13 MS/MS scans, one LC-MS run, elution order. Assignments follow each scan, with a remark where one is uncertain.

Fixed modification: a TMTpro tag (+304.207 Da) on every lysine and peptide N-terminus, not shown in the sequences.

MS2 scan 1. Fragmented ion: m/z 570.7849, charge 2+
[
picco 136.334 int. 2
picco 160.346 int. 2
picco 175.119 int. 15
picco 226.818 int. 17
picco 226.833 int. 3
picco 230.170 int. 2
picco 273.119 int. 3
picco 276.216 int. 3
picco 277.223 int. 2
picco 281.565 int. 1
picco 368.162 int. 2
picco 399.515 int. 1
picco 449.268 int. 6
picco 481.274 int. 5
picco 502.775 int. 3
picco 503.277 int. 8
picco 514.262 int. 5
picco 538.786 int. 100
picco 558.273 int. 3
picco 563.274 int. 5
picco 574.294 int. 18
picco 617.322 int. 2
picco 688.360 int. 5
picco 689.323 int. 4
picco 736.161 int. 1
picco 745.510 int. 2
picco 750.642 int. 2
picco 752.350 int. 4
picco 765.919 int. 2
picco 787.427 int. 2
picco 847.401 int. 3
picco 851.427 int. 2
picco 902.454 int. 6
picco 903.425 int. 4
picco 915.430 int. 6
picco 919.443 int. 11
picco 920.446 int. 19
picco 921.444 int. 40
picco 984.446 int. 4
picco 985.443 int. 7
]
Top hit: M[Oxidation]DNAVDR
Match confidence: 90%
Calculated mass: 1139.5566 Da; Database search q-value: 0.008; Neutral mass: 1139.555 Da; Order not fixed by the main ion series: N3-A4
Peak assignments: 175.119 [y1], 574.294 [y5], 689.323 [y6], 752.350 [b4], 851.427 [b5], 273.119 [y2-NH3], 503.277 [b2-CH4SO], 617.322 [b3-CH4SO], 688.360 [b4-CH4SO], 787.427 [b5-CH4SO], 902.454 [b6-CH4SO], 538.786 [parent-CH4SO++]

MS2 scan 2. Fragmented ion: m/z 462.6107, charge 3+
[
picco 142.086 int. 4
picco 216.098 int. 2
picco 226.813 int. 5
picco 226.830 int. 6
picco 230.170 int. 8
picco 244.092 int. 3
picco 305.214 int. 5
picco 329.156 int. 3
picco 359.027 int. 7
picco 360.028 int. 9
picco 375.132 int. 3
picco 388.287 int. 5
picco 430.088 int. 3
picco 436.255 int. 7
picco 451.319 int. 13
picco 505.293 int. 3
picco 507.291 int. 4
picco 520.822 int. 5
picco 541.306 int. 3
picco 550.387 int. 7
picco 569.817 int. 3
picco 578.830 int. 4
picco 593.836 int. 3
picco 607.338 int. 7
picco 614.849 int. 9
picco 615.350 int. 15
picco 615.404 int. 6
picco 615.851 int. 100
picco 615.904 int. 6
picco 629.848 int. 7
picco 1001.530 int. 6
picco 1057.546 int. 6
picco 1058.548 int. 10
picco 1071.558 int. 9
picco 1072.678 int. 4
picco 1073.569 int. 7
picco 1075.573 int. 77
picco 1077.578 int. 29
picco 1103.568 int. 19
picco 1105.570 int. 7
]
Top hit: MATKNGR
Match confidence: 90%
Calculated mass: 1384.8106 Da; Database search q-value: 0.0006; Neutral mass: 1384.810 Da; Order not fixed by the main ion series: T3-K4, N5-R7
Peak assignments: 436.255 [b1], 507.291 [b2], 520.822 [b4++], 329.156 [y3-NH3], 305.214 [cleaved tag]

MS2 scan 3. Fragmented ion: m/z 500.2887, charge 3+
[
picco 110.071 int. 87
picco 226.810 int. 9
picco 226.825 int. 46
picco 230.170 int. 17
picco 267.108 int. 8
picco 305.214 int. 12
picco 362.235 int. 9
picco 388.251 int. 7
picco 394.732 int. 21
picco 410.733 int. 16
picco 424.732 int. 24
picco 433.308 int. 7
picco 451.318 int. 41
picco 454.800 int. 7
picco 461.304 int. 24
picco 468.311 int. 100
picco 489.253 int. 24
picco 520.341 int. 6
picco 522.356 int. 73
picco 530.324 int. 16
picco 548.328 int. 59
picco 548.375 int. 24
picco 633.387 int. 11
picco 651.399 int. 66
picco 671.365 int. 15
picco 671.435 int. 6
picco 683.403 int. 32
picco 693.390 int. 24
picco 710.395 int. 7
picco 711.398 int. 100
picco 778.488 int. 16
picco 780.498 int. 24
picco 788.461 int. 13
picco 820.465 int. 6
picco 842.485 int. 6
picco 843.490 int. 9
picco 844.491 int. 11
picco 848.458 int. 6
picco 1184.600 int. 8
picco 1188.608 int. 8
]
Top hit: GVSYHEAK
Match confidence: 99%
Calculated mass: 1497.8437 Da; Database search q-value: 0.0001; Neutral mass: 1497.844 Da; Order not fixed by the main ion series: S3-Y4
Peak assignments: 451.318 [y1], 522.356 [y2], 651.399 [y3], 788.461 [y4], 394.732 [y4++], 362.235 [b1], 461.304 [b2], 711.398 [b4], 848.458 [b5], 424.732 [b5++], 489.253 [b6++], 633.387 [y3-H2O], 530.324 [b3-H2O], 693.390 [b4-H2O], 433.308 [a2], 520.341 [a3], 683.403 [a4], 820.465 [a5], 267.108 [internal HE], 110.071 [immonium H], 305.214 [cleaved tag]

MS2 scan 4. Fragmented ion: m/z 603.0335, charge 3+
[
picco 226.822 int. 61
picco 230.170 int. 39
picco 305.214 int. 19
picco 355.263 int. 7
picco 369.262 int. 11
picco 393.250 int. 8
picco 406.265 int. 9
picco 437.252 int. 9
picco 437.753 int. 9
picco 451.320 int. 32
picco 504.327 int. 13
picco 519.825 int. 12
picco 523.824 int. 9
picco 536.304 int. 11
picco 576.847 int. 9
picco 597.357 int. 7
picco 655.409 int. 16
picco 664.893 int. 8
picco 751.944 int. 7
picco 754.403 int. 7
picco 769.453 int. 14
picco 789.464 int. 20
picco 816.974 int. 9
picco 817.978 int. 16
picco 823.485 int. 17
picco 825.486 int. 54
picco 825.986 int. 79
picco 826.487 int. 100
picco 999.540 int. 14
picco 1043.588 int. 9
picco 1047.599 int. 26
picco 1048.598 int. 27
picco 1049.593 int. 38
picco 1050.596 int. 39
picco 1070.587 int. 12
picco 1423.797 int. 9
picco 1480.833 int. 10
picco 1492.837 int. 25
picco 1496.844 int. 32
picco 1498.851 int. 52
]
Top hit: KATENGFK
Match confidence: 90%
Calculated mass: 1806.0821 Da; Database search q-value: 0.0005; Neutral mass: 1806.079 Da; Order not fixed by the main ion series: T3-E4, G6-F7
Peak assignments: 451.320 [y1], 655.409 [y3], 769.453 [y4], 999.540 [y6], 1070.587 [y7], 369.262 [b1++], 519.825 [b4++], 576.847 [b5++], 597.357 [parent-NH3+++], 305.214 [cleaved tag]

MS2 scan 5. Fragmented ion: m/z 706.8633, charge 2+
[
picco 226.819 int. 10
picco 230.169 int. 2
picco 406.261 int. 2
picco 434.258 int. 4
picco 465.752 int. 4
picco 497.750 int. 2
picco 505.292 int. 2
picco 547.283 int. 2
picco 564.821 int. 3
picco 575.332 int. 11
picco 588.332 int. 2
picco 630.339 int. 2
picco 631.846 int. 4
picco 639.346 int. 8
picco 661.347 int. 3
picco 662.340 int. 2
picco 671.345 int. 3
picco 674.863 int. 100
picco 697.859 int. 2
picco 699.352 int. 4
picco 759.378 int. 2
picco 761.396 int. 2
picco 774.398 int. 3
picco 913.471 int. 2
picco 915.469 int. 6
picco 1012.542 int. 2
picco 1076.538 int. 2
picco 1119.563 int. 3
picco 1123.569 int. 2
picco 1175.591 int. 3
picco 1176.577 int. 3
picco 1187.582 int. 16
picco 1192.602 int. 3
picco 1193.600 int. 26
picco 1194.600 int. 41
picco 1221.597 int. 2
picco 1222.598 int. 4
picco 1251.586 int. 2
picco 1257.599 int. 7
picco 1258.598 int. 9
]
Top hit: EAM[Oxidation]ADRVVMA
Match confidence: 90%
Calculated mass: 1411.7124 Da; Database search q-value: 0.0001; Neutral mass: 1411.712 Da; Order not fixed by the main ion series: A4-D5, V8-M9
Peak assignments: 575.332 [y5], 761.396 [y7], 434.258 [b1], 505.292 [b2], 497.750 [b6++], 547.283 [b7++], 662.340 [b9++], 915.469 [y9-CH4SO], 588.332 [b3-CH4SO], 774.398 [b5-CH4SO], 1076.538 [b7-NH3], 406.261 [a1], 674.863 [parent-CH4SO++], 697.859 [parent-H2O++]

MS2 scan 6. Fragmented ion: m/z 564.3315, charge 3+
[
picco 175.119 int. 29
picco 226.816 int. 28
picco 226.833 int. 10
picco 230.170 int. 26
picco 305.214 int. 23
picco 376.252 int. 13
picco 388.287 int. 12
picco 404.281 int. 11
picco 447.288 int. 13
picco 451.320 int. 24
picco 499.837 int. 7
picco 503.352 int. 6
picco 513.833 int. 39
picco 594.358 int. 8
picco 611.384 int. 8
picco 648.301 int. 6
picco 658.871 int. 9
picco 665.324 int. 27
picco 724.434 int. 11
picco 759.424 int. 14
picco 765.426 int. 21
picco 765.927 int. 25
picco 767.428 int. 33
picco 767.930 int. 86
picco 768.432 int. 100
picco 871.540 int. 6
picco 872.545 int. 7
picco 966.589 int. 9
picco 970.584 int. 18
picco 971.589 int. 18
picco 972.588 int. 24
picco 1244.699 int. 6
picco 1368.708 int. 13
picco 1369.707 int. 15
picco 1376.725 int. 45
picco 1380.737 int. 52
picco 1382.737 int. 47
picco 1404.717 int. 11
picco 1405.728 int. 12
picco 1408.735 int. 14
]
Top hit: AAFKPTYER
Match confidence: 99%
Calculated mass: 1689.9699 Da; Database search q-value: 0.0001; Neutral mass: 1689.973 Da; Order not fixed by the main ion series: P5-E8
Peak assignments: 175.119 [y1], 665.324 [y5], 1244.699 [y7], 376.252 [b1], 447.288 [b2], 594.358 [b3], 513.833 [b4++], 648.301 [y5-NH3], 305.214 [cleaved tag]

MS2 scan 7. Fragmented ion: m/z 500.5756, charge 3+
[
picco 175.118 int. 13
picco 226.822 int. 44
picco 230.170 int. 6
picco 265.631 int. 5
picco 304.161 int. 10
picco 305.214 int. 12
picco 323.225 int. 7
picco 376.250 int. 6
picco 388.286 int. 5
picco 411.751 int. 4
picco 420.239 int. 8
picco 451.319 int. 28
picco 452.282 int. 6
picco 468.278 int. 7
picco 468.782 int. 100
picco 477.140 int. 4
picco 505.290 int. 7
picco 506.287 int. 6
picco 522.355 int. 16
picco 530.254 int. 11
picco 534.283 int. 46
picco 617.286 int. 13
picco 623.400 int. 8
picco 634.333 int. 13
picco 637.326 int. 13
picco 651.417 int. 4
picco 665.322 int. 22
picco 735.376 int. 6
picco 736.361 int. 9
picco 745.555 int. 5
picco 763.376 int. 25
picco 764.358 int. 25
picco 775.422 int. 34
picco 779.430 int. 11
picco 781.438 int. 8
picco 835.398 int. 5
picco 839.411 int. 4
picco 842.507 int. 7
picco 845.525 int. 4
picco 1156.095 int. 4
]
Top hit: DNMAFSPEER
Match confidence: 99%
Calculated mass: 1498.7047 Da; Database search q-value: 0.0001; Neutral mass: 1498.705 Da; Order not fixed by the main ion series: P7-E8
Peak assignments: 175.118 [y1], 304.161 [y2], 530.254 [y4], 265.631 [y4++], 617.286 [y5], 764.358 [y6], 835.398 [y7], 420.239 [b1], 534.283 [b2], 665.322 [b3], 736.361 [b4], 506.287 [a2], 637.326 [a3], 305.214 [cleaved tag]

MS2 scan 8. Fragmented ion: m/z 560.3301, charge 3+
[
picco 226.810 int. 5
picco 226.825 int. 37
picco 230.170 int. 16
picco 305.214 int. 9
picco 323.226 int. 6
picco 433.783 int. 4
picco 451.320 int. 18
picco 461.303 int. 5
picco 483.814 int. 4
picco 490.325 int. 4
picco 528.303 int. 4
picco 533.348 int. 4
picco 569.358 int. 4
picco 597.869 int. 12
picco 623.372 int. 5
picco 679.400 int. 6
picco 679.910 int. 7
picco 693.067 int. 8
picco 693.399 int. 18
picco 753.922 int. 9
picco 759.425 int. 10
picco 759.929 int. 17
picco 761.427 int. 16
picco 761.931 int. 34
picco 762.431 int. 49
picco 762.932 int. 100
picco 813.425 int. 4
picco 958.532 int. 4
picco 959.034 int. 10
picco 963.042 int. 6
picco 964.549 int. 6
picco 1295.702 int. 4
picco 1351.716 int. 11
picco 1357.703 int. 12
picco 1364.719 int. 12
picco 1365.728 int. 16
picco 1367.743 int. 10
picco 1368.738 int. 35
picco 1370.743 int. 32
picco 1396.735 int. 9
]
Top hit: EKISAGYFR
Match confidence: 90%
Calculated mass: 1677.9699 Da; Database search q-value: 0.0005; Neutral mass: 1677.968 Da; Order not fixed by the main ion series: S4-A5, F8-R9
Peak assignments: 813.425 [y7], 623.372 [y8++], 433.783 [b2++], 490.325 [b3++], 569.358 [b5++], 597.869 [b6++], 679.400 [b7++], 305.214 [cleaved tag]

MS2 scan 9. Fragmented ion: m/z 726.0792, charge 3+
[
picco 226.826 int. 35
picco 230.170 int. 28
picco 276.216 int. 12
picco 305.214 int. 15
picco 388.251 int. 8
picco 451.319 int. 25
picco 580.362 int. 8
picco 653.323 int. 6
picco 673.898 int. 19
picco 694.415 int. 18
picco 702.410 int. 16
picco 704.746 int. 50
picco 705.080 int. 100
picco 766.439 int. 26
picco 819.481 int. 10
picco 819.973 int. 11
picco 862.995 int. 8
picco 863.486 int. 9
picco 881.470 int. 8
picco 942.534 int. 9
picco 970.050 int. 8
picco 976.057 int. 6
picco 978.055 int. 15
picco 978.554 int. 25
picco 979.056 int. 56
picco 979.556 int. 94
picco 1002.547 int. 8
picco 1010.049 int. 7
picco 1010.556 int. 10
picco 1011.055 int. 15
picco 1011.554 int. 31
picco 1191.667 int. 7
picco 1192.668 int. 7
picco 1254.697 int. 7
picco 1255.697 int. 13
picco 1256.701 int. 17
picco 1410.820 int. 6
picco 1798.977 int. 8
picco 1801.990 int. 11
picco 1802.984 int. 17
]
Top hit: M[Oxidation]SGGLPKDWEK
Match confidence: 90%
Calculated mass: 2175.2180 Da; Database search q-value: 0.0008; Neutral mass: 2175.216 Da; Order not fixed by the main ion series: P6-K7
Peak assignments: 451.319 [y1], 580.362 [y2], 766.439 [y3], 881.470 [y4], 1410.820 [y6], 819.481 [y9++], 862.995 [y10++], 653.323 [b4], 702.410 [b5-CH4SO], 704.746 [parent-CH4SO+++], 305.214 [cleaved tag], 705.080 [parent-CH4SO+++ 13C]

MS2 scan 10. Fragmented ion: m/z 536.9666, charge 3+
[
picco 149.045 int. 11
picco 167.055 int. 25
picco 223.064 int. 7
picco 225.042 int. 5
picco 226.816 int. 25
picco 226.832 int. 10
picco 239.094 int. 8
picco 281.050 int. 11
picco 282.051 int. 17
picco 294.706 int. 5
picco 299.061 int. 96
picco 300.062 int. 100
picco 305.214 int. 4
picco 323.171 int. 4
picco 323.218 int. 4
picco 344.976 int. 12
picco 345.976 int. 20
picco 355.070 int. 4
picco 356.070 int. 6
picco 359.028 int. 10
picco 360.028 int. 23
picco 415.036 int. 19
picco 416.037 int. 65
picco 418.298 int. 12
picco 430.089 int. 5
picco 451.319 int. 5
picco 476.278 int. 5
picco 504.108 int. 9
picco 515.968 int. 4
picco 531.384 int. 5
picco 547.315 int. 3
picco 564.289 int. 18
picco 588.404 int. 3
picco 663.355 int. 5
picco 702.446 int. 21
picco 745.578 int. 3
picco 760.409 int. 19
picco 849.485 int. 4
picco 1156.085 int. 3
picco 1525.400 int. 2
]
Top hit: IIGGGM[Oxidation]PVGAFGGR
Match confidence: 90%
Calculated mass: 1607.8778 Da; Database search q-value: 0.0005; Neutral mass: 1607.878 Da; Order not fixed by the main ion series: G9-R14
Peak assignments: 564.289 [y6], 663.355 [y7], 760.409 [y8], 418.298 [b1], 531.384 [b2], 588.404 [b3], 702.446 [b5], 849.485 [b6], 305.214 [cleaved tag]

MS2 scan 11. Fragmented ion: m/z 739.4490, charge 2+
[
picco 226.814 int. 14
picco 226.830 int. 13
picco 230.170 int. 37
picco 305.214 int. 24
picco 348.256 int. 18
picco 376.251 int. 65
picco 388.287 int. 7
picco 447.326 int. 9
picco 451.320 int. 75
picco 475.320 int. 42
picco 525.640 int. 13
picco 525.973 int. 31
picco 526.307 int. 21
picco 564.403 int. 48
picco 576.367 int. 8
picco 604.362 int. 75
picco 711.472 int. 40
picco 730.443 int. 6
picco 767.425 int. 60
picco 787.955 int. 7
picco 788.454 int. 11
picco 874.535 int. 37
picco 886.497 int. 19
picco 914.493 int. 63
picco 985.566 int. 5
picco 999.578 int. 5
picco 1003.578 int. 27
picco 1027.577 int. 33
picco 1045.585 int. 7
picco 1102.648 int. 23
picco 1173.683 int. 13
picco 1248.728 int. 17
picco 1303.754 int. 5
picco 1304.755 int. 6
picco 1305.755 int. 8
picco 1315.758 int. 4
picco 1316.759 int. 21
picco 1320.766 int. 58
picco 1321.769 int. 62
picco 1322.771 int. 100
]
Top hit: AVEYFLK
Match confidence: 99%
Calculated mass: 1476.8837 Da; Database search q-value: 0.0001; Neutral mass: 1476.883 Da; Order not fixed by the main ion series: none
Peak assignments: 451.320 [y1], 564.403 [y2], 711.472 [y3], 874.535 [y4], 1003.578 [y5], 1102.648 [y6], 376.251 [b1], 475.320 [b2], 604.362 [b3], 767.425 [b4], 914.493 [b5], 1027.577 [b6], 985.566 [y5-H2O], 348.256 [a1], 447.326 [a2], 576.367 [a3], 886.497 [a5], 999.578 [a6], 730.443 [parent-H2O++], 305.214 [cleaved tag]

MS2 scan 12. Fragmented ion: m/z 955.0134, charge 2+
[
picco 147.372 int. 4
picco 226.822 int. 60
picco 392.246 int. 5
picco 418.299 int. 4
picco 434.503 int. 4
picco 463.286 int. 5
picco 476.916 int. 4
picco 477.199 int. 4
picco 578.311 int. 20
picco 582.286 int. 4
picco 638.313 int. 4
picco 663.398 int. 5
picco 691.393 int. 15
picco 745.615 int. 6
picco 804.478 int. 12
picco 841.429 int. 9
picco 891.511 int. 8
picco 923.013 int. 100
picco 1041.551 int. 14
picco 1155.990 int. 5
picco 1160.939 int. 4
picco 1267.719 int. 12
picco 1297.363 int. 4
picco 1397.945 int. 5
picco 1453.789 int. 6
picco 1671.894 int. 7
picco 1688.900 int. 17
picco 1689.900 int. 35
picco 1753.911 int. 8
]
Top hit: SADLISIGPMLQGM[Oxidation]R
Match confidence: 45%
Alternatives: SADLISIGPM[Oxidation]LQGMR - 40%
Neutral mass: 1908.012 Da
Peak assignments for the leading candidate: 392.246 [b1], 463.286 [b2], 578.311 [b3], 691.393 [b4], 804.478 [b5], 891.511 [b6], 841.429 [y8-CH4SO], 1041.551 [y10-CH4SO], 1267.719 [y12-CH4SO], 1453.789 [y14-CH4SO], 663.398 [a4], 923.013 [parent-CH4SO++]

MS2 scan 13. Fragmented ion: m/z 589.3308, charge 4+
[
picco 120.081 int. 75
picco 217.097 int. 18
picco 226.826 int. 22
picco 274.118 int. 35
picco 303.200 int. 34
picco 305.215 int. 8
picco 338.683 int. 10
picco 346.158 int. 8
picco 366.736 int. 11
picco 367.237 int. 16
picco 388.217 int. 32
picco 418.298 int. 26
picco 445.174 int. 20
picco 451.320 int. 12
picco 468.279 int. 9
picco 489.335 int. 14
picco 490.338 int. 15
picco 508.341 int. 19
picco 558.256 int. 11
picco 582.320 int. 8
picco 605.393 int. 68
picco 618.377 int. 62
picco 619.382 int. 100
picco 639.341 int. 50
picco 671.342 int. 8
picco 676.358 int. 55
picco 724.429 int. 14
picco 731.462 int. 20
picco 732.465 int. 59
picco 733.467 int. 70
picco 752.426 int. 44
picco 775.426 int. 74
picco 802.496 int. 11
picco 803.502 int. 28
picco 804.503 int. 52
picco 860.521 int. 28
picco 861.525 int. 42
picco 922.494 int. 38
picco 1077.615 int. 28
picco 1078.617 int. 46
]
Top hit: YNGLPSMEILGQAAPGK
Match confidence: 90%
Calculated mass: 2353.2961 Da; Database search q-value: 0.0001; Neutral mass: 2353.294 Da; Order not fixed by the main ion series: P5-A14
Peak assignments: 451.320 [y1], 508.341 [y2], 605.393 [y3], 303.200 [y3++], 468.279 [b1], 582.320 [b2], 639.341 [b3], 752.426 [b4], 724.429 [a4], 305.215 [cleaved tag]

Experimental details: Proteins were proteolysed with trypsin. Data were collected on Orbitrap Fusion Lumos.